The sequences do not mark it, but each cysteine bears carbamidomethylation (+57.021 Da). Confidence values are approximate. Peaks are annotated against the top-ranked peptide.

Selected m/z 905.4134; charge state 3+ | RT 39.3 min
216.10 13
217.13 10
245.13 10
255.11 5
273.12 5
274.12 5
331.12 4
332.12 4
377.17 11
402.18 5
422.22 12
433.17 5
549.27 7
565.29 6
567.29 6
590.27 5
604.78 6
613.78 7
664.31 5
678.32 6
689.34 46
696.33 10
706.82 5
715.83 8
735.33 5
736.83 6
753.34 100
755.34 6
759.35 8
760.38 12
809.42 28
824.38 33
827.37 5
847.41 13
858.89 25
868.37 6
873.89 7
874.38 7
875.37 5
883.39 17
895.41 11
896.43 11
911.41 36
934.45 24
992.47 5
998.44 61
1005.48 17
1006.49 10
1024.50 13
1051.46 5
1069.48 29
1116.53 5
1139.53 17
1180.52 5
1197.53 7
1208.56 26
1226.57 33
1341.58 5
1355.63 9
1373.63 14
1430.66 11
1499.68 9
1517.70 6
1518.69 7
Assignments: 422.22 (y4); 753.34 (y7); 377.17 (y7 2+); 824.38 (y8); 911.41 (y9); 998.44 (y10); 1069.48 (y11); 1197.53 (y12); 1341.58 (y14); 245.13 (b2); 567.29 (b5); 696.33 (b6); 809.42 (b7); 1024.50 (b9); 1139.53 (b10); 1226.57 (b11); 1373.63 (b12); 1430.66 (b13); 1517.70 (b14); 689.34 (y7-CH4SO); 735.33 (y7-H2O); 760.38 (y8-CH4SO); 847.41 (y9-CH4SO); 934.45 (y10-CH4SO); 1005.48 (y11-CH4SO); 1051.46 (y11-H2O); 1180.52 (y12-NH3); 590.27 (y12-H2O 2+); 678.32 (b6-H2O); 1006.49 (b9-H2O); 1208.56 (b11-H2O); 1355.63 (b12-H2O); 1499.68 (b14-H2O); 217.13 (a2); 216.10 (internal SQ); 255.11 (internal GSQ-H2O); 273.12 (internal GSQ); 331.12 (internal SQD); 332.12 (internal PSM(ox)); 433.17 (internal PSM(ox)T); 565.29 (internal PPQEL)
Suggested sequence: FPPPQELSQDSFGSQASSAPSM(ox)TSSK 0.80 or PFPPQELSQDSFGSQASSAPSM(ox)TSSK 0.20
These differ by one swap of neighbours.

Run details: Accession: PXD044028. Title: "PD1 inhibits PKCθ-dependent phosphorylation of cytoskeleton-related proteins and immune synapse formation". The origin of the sample is Homo sapiens. Sample details: material: primary CD4 T cells; extract: anti-PKCθ immunoprecipitation. The sample was digested using trypsin.